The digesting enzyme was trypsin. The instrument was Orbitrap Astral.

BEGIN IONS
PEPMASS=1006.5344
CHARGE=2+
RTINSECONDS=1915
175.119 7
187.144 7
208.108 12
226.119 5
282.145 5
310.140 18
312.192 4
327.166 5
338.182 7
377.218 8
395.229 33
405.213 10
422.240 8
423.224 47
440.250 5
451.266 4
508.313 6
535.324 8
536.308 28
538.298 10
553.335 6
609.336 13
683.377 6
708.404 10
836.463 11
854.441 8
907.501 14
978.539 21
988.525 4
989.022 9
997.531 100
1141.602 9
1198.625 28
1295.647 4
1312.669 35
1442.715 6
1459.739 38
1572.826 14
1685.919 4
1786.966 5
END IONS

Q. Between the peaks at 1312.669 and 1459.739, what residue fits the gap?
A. Difference 147.070, in line with phenylalanine (F) (residue mass 147.068).

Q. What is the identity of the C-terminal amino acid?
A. R = arginine.

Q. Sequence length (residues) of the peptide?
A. The peptide has 18 residues.

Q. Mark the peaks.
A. 997.53 precursor-H2O++, 423.22 b4-NH3, 1459.74 y13, 1312.67 y12, 1198.63 y11, 536.31 b5-NH3, 978.54 y9, 310.14 b3-NH3, 907.50 y8, 1572.83 y14, 609.34 y5, 208.11 b2-H2O, 836.46 y7, 538.30 y4, 708.40 y6, 1141.60 y10, 422.24 b4-H2O, 535.32 b5-H2O, 854.44 b8-NH3, 175.12 y1, 338.18 y2, 683.38 b6-NH3, 553.34 b5, 1442.72 y13-NH3, 440.25 b4, 226.12 b2, 327.17 b3, 1295.65 y12-NH3, 451.27 y3, 312.19 int(PTL)

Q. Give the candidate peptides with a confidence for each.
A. QPTLLFNGYAAQVASLYR
Confidence: 99%
Other contenders: nothing close

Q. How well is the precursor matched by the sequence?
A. The mass error is +0.8 ppm, as the calculated m/z is 1006.5336.

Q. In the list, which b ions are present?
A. b2, b3, b4 and b5.